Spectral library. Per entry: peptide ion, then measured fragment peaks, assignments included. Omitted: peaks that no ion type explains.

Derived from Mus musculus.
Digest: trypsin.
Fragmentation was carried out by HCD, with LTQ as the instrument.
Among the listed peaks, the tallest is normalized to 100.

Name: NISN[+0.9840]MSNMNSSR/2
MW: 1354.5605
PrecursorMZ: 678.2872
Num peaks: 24
175.119 6 y(1)+
200.139 90 a(2)+
203.066 3 int SN[+0.9840]
211.107 5 b(2)-NH3+
219.079 2 int MS
228.134 25 b(2)+
262.150 4 y(2)+
315.166 4 b(3)+
334.106 3 int SN[+0.9840]M
349.183 5 y(3)+
446.198 3 y(4)-NH3+
463.225 7 y(4)+
594.266 7 y(5)+
691.283 2 y(6)-NH3+
708.308 10 y(6)+
795.340 42 y(7)+
909.352 2 y(8)-NH3+
926.381 33 y(8)+
1023.400 2 y(9)-H2O+
1024.382 4 y(9)-NH3+
1041.408 29 y(9)+
1110.432 6 y(10)-H2O+
1111.415 6 y(10)-NH3+
1128.439 100 y(10)+
Confidence in the match: confident